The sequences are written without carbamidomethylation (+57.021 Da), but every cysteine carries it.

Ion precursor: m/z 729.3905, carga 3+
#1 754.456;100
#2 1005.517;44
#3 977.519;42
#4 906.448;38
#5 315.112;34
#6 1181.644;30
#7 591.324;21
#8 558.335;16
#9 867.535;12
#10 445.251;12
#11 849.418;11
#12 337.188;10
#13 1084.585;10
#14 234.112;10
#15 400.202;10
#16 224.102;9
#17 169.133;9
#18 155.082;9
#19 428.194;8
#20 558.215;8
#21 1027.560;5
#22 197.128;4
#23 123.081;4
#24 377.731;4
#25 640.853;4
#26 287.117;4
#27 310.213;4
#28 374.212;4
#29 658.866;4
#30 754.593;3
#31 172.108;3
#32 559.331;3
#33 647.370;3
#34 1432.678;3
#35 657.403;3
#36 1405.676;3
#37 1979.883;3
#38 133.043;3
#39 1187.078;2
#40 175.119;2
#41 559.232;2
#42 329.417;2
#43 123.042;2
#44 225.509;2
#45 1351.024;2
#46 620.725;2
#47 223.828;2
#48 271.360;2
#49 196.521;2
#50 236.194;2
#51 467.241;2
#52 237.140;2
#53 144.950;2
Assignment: MRLFVSDGVPGCLPVLAAAGR
Confidence: 0.99
Close rivals: none close
Mods: only the fixed ones
Formula: C96H160N28O26S2
Precursor mass error: -0.2 ppm
Share of listed intensity explained: 80%
Backbone bonds with an ion: 13 of 20
Fragment annotation: 133.04 imm(C(cam)), 155.08 internal PG, 169.13 internal VP-CO, 175.12 y1, 197.13 internal VP, 310.21 internal LPV, 315.11 internal PGC, 374.21 y4, 377.73 y8++, 428.19 internal PGCL, 445.25 y5, 558.34 y6, 591.32 y12++, 640.85 y13++, 647.37 b5, 657.40 y7, 754.46 y8, 849.42 b7, 867.54 y9, 906.45 b8, 977.52 a9, 1005.52 b9, 1027.56 y10, 1084.59 y11, 1181.64 y12

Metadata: This one is from Homo sapiens. Sample conditions: material: ejaculated spermatozoa. The protease here was trypsin. Dissociation method: HCD.